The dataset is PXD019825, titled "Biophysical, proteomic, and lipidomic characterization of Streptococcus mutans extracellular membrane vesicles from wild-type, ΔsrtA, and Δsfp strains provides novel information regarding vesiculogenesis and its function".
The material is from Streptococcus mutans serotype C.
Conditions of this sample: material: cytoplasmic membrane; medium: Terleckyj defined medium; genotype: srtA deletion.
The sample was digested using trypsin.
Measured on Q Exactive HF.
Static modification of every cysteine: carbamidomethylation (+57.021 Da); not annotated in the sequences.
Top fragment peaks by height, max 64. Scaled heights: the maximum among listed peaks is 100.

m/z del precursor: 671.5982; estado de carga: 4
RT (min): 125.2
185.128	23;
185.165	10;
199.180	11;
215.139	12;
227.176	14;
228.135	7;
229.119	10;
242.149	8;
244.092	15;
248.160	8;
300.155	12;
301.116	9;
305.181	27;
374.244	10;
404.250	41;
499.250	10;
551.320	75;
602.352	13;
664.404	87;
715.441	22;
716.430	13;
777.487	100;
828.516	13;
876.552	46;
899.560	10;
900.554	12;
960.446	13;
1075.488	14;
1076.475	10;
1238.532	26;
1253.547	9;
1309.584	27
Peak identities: 248.160: y2 +TK, 305.181: y3 +G, 404.250: y4 +V, 551.320: y5 +F, 664.404: y6 +L, 777.487: y7 +I, 876.552: y8 +V, 185.128: b2 +LA, 300.155: b3 +D, 499.250: b5 +QA, 199.180: int(IL-CO), 227.176: int(IL), 244.092: int(DQ), 301.116: int(AND), 374.244: int(ILF)
What it could be:
* LADQAYDFVRDAAANDAVILFVGTK (prob. 90%)
Molecular formula: C121H187N31O38 | Calculated mass: 2682.3653 Da | Precursor error: -0.6 ppm | Matched intensity: 68% | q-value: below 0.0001 | Source protein: Small ribosomal subunit protein uS2 (rpsB, Q8DS11) | Species: Streptococcus mutans